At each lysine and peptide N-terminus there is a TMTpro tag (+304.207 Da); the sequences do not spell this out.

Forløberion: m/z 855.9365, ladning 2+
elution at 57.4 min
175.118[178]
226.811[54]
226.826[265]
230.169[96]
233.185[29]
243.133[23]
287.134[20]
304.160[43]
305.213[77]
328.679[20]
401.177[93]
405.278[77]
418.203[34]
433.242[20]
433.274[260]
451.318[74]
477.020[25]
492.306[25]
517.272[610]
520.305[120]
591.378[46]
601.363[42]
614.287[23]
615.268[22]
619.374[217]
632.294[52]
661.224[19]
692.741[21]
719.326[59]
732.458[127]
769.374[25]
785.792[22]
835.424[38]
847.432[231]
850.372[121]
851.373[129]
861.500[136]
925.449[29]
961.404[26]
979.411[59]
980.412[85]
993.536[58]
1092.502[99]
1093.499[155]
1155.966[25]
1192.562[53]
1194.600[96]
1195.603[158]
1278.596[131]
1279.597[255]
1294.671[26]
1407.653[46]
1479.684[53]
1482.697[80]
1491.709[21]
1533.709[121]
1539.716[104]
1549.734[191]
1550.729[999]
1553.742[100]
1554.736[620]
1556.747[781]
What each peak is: y1 +R = 175.118, y2 +E = 304.160, y3 +N = 418.203, y4 +V = 517.272, y5 +D = 632.294, y6 +S = 719.326, y7 +M = 850.372, y8 +E = 979.411, y9 +L = 1092.502, y11 +SV = 1278.596, b1 +Q = 433.274, b2 +S = 520.305, b3 +V = 619.374, b4 +L = 732.458, b5 +E = 861.500, b8 +MSD = 1194.600, y2-NH3 = 287.134, y3-NH3 = 401.177, y5-H2O = 614.287, y5-NH3 = 615.268, y8-H2O = 961.404, b3-H2O = 601.363, a1 = 405.278, a2 = 492.306, a3 = 591.378, parent-NH3 2+ = 847.432, whole tag = 305.213, y7 isotope = 851.373
Best match: QSVLEMSDVNER, 99%
Modified residues: only the fixed ones
Elemental formula: C64[13C]7H120N18[15N]2O26S
Calculated monoisotopic mass: 1709.8579 Da
Intensity explained: 40%
Measured neutral mass: 1709.858 Da
Order taken from the database: none

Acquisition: The protein sample was treated with trypsin for digestion. Instrument = Orbitrap Fusion Lumos.